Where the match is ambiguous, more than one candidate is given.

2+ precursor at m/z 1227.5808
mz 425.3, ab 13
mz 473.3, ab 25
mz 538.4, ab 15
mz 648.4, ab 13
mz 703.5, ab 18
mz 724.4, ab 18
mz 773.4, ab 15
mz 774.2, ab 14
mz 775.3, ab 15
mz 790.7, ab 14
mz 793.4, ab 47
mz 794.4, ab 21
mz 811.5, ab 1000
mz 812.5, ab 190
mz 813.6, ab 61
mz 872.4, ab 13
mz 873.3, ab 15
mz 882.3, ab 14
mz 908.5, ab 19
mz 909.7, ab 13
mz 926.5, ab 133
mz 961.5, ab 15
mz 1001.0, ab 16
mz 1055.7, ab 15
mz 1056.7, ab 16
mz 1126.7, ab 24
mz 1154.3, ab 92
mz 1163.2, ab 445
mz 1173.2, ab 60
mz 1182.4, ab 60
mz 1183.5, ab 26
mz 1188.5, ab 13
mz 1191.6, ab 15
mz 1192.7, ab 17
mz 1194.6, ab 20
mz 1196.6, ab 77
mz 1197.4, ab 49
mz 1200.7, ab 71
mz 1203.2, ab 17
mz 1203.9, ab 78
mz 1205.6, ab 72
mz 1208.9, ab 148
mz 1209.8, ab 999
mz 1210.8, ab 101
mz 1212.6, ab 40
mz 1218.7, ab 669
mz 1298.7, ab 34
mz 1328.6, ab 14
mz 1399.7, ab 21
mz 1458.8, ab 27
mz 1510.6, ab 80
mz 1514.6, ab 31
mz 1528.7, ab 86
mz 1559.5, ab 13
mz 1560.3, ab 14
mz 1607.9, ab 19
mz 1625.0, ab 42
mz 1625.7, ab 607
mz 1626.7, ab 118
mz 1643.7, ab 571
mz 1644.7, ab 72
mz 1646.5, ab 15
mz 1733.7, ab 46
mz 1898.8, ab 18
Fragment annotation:
y(6): 724.4
y(7)-H2O: 793.4
y(7): 811.5
y(7) iso1: 812.5
y(8): 926.5
y(10): 1126.7
y(22)-H2O 2+: 1154.3
y(22) 2+: 1163.2
p-H2O 2+: 1218.7
y(12): 1298.7
b(13): 1328.6
b(14): 1399.7
y(13): 1458.8
b(15)-H2O: 1510.6
b(15): 1528.7
b(16)-H2O: 1625.7
b(16): 1643.7
b(16) iso1: 1644.7
y(16): 1733.7
Best candidate: ERPAPAVSSTC(+57.02)ATAEDSSVLYSR
Chance of being right: 0.99
PTMs: carbamidomethylation on C11
Calculated monoisotopic mass: 2453.1493 Da
Bond coverage: 9 of 22
Protein match: Bifunctional glutamate/proline--tRNA ligase (Eprs1, Q8CGC7)
Location: 734-756
Taxon: Mus musculus
Measured neutral mass: 2453.147 Da
Stretches of unproven order: R2-V7, S8-T10, A12-T13, S18-R23

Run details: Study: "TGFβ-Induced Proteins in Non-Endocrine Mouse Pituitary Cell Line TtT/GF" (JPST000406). Sample species: Mus musculus. The study asks which proteins are induced by TGFβ in the mouse pituitary cell line TtT/GF, which has folliculostellate and pericyte-like properties. SILAC was used: vehicle-treated cells in light medium were mixed with heavy-labelled cells treated with TGFβ or with the TGFβ receptor I inhibitor SB431542, in three experiments, with fractionated samples measured twice. Proteins were cut into peptides with trypsin. The measurements were made on LTQ Orbitrap. MS2 resolution: low (0.5 m/z tolerance).